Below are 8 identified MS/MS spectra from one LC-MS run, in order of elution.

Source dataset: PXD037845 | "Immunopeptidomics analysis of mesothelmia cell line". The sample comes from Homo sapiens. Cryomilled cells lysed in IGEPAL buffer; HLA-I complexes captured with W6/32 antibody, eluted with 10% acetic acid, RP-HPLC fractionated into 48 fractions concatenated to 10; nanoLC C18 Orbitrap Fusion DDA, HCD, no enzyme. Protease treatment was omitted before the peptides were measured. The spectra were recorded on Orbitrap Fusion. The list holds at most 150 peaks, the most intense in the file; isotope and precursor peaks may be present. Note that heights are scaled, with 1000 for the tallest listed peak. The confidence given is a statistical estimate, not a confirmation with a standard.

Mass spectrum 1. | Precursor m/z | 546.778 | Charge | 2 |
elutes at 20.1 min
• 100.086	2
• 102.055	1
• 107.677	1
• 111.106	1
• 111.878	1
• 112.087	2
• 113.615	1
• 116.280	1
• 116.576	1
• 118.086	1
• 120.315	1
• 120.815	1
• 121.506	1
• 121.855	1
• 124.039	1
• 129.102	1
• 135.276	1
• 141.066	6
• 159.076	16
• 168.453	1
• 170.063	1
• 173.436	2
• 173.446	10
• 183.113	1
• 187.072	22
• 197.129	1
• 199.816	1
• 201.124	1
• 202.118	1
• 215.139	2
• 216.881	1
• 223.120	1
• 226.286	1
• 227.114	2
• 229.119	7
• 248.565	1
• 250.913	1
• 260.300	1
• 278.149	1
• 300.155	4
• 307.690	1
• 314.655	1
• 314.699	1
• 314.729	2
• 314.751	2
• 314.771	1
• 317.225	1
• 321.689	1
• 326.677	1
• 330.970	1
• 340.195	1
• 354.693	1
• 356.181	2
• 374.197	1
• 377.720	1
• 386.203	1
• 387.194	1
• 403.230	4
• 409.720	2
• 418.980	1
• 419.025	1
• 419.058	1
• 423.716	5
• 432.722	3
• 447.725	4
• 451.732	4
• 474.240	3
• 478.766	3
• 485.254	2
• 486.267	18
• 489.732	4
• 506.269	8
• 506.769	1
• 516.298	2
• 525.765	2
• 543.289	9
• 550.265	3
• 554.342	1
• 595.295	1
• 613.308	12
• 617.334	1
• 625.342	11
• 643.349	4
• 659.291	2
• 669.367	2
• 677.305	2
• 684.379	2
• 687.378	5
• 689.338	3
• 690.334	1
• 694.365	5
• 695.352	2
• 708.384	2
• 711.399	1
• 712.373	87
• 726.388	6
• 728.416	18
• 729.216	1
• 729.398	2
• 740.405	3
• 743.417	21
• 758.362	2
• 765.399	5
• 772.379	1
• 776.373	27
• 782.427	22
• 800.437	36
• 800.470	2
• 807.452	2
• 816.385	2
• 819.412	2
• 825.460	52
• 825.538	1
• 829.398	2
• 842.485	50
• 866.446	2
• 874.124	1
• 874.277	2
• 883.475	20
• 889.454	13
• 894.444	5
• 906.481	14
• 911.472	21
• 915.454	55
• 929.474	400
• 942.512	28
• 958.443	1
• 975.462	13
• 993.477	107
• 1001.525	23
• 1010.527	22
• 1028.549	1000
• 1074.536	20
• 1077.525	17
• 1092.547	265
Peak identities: 118.086 y1 +V, 403.230 y3 +RE, 550.265 y4 +M(+15.99), 906.481 y7 +ISR, 187.072 b2 +GE, 300.155 b3 +I, 387.194 b4 +S, 543.289 b5 +R, 423.716 b7^2 +M(+15.99)R, 975.462 b8 +E, 229.119 y2-H2O, 386.203 y3-NH3, 486.267 y4-CH4SO, 689.338 y5-NH3, 729.398 y6-CH4SO, 776.373 y6-NH3, 842.485 y7-CH4SO, 889.454 y7-NH3, 782.427 b7-CH4SO, 829.398 b7-NH3, 911.472 b8-CH4SO, 958.443 b8-NH3, 159.076 a2, 1092.547 prec, 102.055 immonium E, 112.087 immonium R-NH3
ID: GEISRM(+15.99)REV - fairly confident, 90%
Matched intensity: 20%

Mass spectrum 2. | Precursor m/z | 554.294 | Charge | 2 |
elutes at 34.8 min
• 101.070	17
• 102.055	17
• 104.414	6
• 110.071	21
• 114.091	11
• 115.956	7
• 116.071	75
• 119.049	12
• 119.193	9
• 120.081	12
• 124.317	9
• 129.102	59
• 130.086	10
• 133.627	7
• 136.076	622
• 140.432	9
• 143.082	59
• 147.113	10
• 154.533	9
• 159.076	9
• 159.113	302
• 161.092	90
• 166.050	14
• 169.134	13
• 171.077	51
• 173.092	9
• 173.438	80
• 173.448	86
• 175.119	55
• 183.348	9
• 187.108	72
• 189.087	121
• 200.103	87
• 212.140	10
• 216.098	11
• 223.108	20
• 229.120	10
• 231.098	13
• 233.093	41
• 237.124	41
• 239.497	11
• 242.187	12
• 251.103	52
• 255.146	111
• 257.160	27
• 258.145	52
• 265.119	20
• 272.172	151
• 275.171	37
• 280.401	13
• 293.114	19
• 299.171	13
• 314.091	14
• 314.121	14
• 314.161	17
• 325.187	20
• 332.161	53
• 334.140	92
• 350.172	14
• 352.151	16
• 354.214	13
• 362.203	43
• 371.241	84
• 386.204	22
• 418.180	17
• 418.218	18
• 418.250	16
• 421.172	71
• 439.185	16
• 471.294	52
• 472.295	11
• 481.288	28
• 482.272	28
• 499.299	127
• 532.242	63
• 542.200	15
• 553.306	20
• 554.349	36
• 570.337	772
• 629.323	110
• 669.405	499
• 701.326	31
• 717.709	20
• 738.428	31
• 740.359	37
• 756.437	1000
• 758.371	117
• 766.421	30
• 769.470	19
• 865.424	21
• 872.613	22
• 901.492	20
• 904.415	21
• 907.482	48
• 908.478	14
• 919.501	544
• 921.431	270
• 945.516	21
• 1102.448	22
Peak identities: 175.119 y1 +R, 272.172 y2 +P, 371.241 y3 +V, 499.299 y4 +Q, 570.337 y5 +A, 669.405 y6 +V, 756.437 y7 +S, 919.501 y8 +Y, 189.087 b2 +ST, 352.151 b3 +Y, 439.185 b4 +S, 255.146 y2-NH3, 354.214 y3-NH3, 481.288 y4-H2O, 482.272 y4-NH3, 738.428 y7-H2O, 901.492 y8-H2O, 171.077 b2-H2O, 334.140 b3-H2O, 421.172 b4-H2O, 161.092 a2, 159.113 internal SV-CO, 187.108 internal SV, 200.103 internal AQ, 223.108 internal YS-CO, 233.093 internal YS-H2O, 237.124 internal TY-CO, 251.103 internal YS, 258.145 internal SVA, 265.119 internal TY, 299.171 internal VAQ, 325.187 internal QVP, 332.161 internal YSV-H2O, 350.172 internal YSV, 386.204 internal SVAQ, 101.070 immonium Q, 136.076 immonium Y
ID: STYSVAQVPR - confident, 99%
Matched intensity: 74%

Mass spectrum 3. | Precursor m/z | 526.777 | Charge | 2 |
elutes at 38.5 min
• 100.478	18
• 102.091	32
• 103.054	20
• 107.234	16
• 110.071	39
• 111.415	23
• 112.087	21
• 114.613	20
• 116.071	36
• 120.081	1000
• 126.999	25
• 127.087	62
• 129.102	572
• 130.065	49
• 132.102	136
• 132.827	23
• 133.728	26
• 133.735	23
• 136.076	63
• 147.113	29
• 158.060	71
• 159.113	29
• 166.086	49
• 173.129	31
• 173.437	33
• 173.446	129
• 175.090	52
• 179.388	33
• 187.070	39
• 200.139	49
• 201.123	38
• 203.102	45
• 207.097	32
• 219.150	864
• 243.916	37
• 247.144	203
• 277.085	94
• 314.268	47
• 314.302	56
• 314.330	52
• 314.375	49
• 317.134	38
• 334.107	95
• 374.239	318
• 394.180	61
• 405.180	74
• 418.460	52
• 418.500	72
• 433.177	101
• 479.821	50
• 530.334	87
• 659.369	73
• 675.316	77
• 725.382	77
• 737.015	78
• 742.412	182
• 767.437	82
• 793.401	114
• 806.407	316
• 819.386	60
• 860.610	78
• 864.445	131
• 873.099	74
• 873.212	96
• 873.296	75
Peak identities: 132.102 y1 +L, 374.239 y3 +KN, 530.334 y5 +GV, 659.369 y6 +E, 806.407 y7 +M(+15.99), 247.144 b2 +FV, 394.180 b3 +M(+15.99), 742.412 y7-CH4SO, 219.150 a2, 187.070 internal EG, 277.085 internal M(+15.99)E, 334.107 internal M(+15.99)EG, 433.177 internal VM(+15.99)EG, 120.081 immonium F
ID: FVM(+15.99)EGVKNL - confident, 99%
Matched intensity: 53%

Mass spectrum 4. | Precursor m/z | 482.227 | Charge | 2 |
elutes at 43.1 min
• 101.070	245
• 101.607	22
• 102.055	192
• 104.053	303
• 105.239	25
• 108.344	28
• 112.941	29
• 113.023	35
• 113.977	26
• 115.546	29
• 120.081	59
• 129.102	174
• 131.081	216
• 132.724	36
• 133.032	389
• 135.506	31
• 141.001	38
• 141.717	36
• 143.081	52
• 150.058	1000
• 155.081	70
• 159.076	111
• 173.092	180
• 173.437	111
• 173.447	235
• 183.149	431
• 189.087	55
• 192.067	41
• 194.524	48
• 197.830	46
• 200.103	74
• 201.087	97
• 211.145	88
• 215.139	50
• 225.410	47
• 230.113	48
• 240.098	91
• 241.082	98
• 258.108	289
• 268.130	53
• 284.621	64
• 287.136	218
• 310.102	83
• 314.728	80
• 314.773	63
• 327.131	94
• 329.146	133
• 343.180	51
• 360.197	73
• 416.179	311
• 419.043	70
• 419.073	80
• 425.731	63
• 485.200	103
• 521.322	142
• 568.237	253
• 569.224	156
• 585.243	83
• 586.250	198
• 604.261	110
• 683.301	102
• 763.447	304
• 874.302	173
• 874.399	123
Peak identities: 150.058 y1 +M, 360.197 y3 +PI, 159.076 b2 +SA, 287.136 b3 +Q, 416.179 b4 +E, 604.261 b6 +ST, 485.200 b5-H2O, 586.250 b6-H2O, 683.301 b7-H2O, 131.081 a2, 329.146 internal AQE, 101.070 immonium Q, 102.055 immonium E, 104.053 immonium M
ID: SAQESTPIM - confident, 98%
Matched intensity: 40%

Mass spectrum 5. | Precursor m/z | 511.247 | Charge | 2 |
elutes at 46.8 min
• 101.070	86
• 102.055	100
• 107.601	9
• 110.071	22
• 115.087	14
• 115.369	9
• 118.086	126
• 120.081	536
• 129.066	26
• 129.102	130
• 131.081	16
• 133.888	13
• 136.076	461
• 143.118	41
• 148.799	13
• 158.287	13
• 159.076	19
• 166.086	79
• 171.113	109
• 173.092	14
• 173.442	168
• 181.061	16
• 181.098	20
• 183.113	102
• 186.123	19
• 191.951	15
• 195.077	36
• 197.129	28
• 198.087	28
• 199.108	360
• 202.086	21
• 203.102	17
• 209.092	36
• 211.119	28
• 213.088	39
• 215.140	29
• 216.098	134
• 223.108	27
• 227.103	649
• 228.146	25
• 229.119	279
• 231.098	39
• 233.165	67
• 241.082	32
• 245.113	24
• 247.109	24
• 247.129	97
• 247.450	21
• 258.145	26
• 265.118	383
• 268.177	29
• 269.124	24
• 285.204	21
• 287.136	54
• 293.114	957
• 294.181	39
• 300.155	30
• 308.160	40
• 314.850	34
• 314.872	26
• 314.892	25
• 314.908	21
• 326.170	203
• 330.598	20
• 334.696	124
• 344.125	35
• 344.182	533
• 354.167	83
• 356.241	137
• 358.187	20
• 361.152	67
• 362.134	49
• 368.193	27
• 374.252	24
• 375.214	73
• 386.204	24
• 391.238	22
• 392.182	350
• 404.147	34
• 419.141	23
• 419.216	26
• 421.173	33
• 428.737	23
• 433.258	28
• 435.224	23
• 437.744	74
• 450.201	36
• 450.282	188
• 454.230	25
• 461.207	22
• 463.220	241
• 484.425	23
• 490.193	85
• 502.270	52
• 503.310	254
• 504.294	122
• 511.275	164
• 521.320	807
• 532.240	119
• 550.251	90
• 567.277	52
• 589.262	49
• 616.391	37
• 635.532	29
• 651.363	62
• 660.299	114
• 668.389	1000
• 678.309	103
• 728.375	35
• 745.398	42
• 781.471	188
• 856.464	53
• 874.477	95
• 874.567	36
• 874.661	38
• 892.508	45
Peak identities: 118.086 y1 +V, 247.129 y2 +E, 344.182 y3 +P, 293.114 b2 +YE, 392.182 b3 +V, 463.220 b4 +A, 550.251 b5 +S, 678.309 b6 +Q, 229.119 y2-H2O, 326.170 y3-H2O, 454.230 y4-H2O, 532.240 b5-H2O, 660.299 b6-H2O, 265.118 a2, 435.224 a4, 258.145 internal VAS, 269.124 internal ASQ-H2O, 287.136 internal ASQ, 300.155 internal EVA, 386.204 internal VASQ, 101.070 immonium Q, 102.055 immonium E, 136.076 immonium Y
ID: YEVASQPEV - confident, 99%
Matched intensity: 37%

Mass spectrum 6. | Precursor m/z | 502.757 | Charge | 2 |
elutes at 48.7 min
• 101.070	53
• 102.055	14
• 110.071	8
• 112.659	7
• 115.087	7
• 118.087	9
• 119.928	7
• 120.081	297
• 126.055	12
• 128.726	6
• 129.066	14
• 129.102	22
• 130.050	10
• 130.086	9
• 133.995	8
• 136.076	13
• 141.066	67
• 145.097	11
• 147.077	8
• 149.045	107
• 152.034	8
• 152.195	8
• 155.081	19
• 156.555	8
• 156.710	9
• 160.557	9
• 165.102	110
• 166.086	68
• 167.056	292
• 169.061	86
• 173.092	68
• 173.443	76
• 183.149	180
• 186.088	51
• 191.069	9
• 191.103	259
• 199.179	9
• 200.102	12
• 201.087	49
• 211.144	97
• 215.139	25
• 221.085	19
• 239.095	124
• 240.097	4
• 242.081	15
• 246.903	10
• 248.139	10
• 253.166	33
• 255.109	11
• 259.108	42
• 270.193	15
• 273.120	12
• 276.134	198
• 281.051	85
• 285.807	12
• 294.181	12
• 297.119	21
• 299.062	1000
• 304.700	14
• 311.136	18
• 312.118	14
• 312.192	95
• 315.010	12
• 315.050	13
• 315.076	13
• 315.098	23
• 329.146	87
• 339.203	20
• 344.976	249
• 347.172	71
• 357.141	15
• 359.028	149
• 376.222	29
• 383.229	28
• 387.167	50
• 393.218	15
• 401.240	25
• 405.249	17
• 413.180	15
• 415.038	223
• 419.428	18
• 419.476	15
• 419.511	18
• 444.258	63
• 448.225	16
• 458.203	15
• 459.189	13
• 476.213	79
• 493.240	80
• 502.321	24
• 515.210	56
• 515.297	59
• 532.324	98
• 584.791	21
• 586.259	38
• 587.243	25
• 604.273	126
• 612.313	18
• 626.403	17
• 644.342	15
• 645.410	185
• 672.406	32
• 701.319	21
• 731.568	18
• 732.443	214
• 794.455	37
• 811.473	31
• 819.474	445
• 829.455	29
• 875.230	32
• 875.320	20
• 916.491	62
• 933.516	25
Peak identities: 191.103 y2 +TA, 401.240 y4 +PI, 276.134 b2 +FQ, 347.172 b3 +A, 476.213 b4 +E, 604.273 b5 +Q, 701.319 b6 +P, 173.092 y2-H2O, 383.229 y4-H2O, 259.108 b2-NH3, 458.203 b4-H2O, 459.189 b4-NH3, 586.259 b5-H2O, 587.243 b5-NH3, 248.139 a2, 101.070 immonium Q, 102.055 immonium E, 120.081 immonium F
ID: FQAEQPITA - confident, 99%
Matched intensity: 20%

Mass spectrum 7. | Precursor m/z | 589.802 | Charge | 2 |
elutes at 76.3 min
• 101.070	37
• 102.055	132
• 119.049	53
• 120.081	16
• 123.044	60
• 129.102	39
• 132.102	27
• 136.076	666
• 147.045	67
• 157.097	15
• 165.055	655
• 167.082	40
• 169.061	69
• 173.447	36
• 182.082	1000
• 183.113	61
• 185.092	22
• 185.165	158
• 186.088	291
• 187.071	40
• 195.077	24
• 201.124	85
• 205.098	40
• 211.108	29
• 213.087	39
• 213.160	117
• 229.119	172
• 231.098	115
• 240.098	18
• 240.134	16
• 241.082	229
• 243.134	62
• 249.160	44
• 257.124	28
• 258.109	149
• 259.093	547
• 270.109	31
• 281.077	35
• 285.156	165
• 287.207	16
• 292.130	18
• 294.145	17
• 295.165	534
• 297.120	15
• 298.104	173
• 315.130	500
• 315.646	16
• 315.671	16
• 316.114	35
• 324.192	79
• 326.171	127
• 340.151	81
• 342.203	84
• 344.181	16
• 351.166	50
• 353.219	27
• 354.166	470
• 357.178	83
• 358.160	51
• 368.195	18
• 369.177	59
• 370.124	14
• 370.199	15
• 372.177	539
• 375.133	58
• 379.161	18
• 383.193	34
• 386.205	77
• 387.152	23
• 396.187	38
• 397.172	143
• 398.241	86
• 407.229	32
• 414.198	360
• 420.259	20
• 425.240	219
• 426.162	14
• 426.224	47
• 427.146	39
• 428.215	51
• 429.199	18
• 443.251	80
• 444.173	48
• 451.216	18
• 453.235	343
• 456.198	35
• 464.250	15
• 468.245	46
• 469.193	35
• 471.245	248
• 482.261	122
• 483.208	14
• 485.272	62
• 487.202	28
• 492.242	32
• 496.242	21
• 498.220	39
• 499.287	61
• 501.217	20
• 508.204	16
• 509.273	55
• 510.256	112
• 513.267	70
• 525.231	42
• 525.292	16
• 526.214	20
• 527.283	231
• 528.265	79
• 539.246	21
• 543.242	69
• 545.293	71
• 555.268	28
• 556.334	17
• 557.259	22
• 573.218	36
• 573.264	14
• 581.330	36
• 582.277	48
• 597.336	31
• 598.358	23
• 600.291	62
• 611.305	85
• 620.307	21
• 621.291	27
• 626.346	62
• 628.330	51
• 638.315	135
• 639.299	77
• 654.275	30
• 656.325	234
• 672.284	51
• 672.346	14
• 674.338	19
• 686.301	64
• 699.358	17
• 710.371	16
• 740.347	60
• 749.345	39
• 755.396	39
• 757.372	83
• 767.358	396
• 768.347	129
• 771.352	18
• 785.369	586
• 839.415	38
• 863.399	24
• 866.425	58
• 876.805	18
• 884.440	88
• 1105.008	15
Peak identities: 182.082 y1 +Y, 295.165 y2 +L, 259.093 b2 +EE, 372.177 b3 +L, 471.245 b4 +V, 528.265 b5 +G, 656.325 b6 +Q, 785.369 b7 +E, 884.440 b8 +V, 241.082 b2-H2O, 354.166 b3-H2O, 453.235 b4-H2O, 510.256 b5-H2O, 638.315 b6-H2O, 639.299 b6-NH3, 767.358 b7-H2O, 768.347 b7-NH3, 866.425 b8-H2O, 102.055 a1, 231.098 a2, 344.181 a3, 443.251 a4, 628.330 a6, 757.372 a7, 129.102 internal VG-CO, 157.097 internal VG, 185.165 internal LV-CO, 186.088 internal GQ, 201.124 internal EV-CO, 211.108 internal EV-H2O, 213.160 internal LV, 229.119 internal EV, 240.098 internal QE-H2O, 243.134 internal EL, 258.109 internal QE, 285.156 internal VGQ, 297.120 internal GQE-H2O, 315.130 internal GQE, 324.192 internal ELV-H2O, 342.203 internal ELV, 357.178 internal QEV, 398.241 internal LVGQ, 414.198 internal VGQE, 101.070 immonium Q, 136.076 immonium Y
ID: EELVGQEVLY - confident, 99%
Matched intensity: 65%

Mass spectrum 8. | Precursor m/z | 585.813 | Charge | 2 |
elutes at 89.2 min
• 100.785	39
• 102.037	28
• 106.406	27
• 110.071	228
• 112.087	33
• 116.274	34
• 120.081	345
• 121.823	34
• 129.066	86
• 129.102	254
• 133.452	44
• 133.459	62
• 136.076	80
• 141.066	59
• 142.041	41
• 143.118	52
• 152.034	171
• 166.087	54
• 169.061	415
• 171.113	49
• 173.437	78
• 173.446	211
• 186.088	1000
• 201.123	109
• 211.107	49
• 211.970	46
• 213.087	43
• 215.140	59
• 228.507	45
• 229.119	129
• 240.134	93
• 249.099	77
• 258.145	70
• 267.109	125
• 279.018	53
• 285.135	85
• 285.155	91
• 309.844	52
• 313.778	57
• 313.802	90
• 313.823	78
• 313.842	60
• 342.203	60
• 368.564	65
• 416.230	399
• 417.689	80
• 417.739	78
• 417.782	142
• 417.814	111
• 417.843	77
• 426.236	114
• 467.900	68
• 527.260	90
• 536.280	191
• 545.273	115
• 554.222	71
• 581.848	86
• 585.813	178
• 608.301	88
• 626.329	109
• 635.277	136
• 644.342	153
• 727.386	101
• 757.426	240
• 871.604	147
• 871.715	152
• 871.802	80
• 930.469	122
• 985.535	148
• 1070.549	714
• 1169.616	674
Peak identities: 416.230 y3 +HFL, 545.273 y4 +E, 644.342 y5 +V, 757.426 y6 +I, 985.535 y8 +VE, 186.088 b2 +GQ, 285.155 b3 +V, 527.260 y4-H2O, 626.329 y5-H2O, 169.061 b2-NH3, 585.813 prec^2, 342.203 internal VEI, 110.071 immonium H, 120.081 immonium F
ID: GQVEIVEHFL - confident, 99%
Matched intensity: 37%